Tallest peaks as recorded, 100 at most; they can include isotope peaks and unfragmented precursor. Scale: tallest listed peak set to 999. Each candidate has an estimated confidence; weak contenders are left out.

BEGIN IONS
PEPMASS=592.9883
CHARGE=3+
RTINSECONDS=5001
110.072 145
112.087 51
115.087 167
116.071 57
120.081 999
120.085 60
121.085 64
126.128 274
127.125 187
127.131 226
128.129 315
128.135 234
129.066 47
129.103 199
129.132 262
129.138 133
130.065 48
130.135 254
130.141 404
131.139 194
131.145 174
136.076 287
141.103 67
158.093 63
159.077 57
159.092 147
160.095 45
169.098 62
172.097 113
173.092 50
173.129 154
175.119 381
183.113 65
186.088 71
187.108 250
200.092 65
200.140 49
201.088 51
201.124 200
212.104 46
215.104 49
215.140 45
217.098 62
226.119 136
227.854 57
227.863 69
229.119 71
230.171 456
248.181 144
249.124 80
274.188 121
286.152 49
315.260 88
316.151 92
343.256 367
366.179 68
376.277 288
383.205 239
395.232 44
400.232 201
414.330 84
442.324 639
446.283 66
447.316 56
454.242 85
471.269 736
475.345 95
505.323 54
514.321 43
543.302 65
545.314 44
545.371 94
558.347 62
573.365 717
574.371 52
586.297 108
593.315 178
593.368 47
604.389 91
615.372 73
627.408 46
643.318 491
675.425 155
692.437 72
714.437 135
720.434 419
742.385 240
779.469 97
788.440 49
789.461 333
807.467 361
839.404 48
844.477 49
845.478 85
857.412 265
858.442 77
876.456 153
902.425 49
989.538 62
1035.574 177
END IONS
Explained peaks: 112.09 [imm. R-NH3], 120.08 [imm. F], 121.09 [imm. F iso1], 126.13 [tag reporter], 127.13 [tag reporter], 127.13 [tag reporter], 128.13 [tag reporter], 128.14 [tag reporter], 129.13 [tag reporter], 129.14 [tag reporter], 130.14 [tag reporter], 130.14 [tag reporter], 131.14 [tag reporter], 131.15 [tag reporter], 141.10 [internal AP-CO], 158.09 [y1-NH3], 169.10 [internal AP], 173.13 [internal SI-CO], 175.12 [y1], 183.11 [internal SI-H2O], 187.11 [internal DV-CO], 201.12 [internal SI], 215.10 [internal DV], 226.12 [internal PQ], 229.12 [internal ID], 230.17 [tag ion], 286.15 [y2-NH3], 315.26 [a1], 316.15 [internal SID], 343.26 [b1], 383.21 [y3-NH3], 400.23 [y3], 414.33 [a2], 442.32 [b2], 454.24 [y4-NH3], 471.27 [y4], 545.37 [a3], 573.37 [b3], 574.37 [b3 iso1], 586.30 [y5], 643.32 [y6], 692.44 [a4], 720.43 [b4], 742.39 [y7], 779.47 [a5], 789.46 [b5-H2O], 807.47 [b5], 839.40 [y8-H2O], 857.41 [y8], 1035.57 [b7]
What it could be: {"[TMT6plex]-LVMFSIDVGDAPQR": "very high"}
Chemical formula: C76[13C]4H130N19[15N]O23S
Precursor error: -0.7 ppm
Bond coverage: 12 of 13
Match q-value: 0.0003
Order not fixed by the main ion series: P12-Q13

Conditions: The sample was prepared from Drosophila melanogaster. Conditions of this sample: extract: iPOND streptavidin pull-down of EdU-labelled nascent chromatin; multiplexed conditions: EdU pulse and thymidine chase replicates. Proteolysis: trypsin. The peptide ions were fragmented by HCD.